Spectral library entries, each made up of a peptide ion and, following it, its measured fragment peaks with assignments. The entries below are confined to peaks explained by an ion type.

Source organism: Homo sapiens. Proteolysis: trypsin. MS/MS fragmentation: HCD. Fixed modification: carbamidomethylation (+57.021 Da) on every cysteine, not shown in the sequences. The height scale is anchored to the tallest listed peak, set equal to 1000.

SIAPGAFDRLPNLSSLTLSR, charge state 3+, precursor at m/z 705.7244
	169.098[24] (int. AP)
	173.129[324] (a2)
	175.119[24] (y1)
	201.124[343] (b2)
	226.119[59] (int. APG)
	272.161[100] (b3)
	297.157[20] (int. APGA)
	476.284[76] (y4)
	544.311[28] (y10(2+))
	589.368[45] (y5)
	615.341[660] (y17(3+))
	639.020[111] (y18(3+))
	676.400[113] (y6)
	678.904[89] (y12(2+))
	736.417[75] (y13(2+))
	763.433[174] (y7)
	809.951[200] (y14(2+))
	845.470[132] (y15(2+))
	865.469[19] (y16-NH3(2+))
	873.980[477] (y16(2+))
	876.517[32] (y8)
	913.502[20] (y17-H2O(2+))
	913.998[43] (y17-NH3(2+))
	922.507[1000] (y17(2+))
	949.520[27] (y18-NH3(2+))
	958.025[357] (y18(2+))
	990.560[24] (y9)
	1087.613[52] (y10)
Estimated confidence: firm